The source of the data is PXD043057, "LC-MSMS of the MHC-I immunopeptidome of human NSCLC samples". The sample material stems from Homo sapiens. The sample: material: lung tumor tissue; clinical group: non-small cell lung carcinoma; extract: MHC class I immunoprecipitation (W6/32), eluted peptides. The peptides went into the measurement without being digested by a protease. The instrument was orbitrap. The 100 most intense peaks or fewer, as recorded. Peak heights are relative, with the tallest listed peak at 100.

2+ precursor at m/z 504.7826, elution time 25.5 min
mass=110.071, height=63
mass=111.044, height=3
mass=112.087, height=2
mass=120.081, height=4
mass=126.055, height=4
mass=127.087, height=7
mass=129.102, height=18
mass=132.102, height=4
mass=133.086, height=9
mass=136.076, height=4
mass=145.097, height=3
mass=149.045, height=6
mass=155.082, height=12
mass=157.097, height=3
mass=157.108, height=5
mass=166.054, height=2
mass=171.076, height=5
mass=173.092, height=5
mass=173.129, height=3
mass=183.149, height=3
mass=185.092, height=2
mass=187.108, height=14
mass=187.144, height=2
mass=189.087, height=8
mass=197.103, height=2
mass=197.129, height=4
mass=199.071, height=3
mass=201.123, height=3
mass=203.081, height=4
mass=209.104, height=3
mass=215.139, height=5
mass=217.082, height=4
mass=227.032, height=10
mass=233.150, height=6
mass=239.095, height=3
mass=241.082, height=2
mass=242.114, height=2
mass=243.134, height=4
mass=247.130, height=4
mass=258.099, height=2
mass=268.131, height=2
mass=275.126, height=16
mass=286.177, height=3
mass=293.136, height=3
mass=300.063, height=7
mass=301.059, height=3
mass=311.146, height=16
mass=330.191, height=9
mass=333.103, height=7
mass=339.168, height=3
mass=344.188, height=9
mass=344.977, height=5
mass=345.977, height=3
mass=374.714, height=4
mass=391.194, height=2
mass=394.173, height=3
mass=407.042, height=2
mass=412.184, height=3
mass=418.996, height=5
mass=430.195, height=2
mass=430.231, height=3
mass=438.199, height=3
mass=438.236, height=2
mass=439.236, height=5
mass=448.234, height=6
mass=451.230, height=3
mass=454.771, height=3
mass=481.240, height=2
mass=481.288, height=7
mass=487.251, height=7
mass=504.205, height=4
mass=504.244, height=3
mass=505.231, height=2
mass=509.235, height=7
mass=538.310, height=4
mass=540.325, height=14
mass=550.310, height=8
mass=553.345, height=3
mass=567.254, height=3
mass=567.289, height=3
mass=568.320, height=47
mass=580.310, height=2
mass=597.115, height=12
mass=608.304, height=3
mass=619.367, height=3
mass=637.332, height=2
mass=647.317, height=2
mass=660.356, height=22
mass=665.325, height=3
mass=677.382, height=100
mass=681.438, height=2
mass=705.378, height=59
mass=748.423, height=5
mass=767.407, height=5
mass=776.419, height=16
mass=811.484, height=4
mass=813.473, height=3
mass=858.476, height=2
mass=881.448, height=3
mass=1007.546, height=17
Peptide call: RPLNSHATL
Estimated confidence: 0.99
Formula: C43H73N15O13
Monoisotopic mass: 1007.5512 Da
Intensity explained: 47%
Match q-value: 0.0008
Source protein: Midasin (MDN1, Q9NU22)
Species: Homo sapiens
Precursor neutral mass: 1007.551 Da
Order not shown by the fragments: R1-N4
Ion assignments: {"110.071": "imm. H", "112.087": "imm. R-NH3", "132.102": "y1", "215.139": "y2-H2O", "233.150": "y2", "286.177": "y3-H2O", "344.188": "b6-H2O^2", "430.231": "b8-H2O^2", "439.236": "b8^2", "481.288": "b4", "540.325": "a5", "550.310": "b5-H2O", "568.320": "b5", "677.382": "a6", "705.378": "b6", "748.423": "a7", "776.419": "b7"}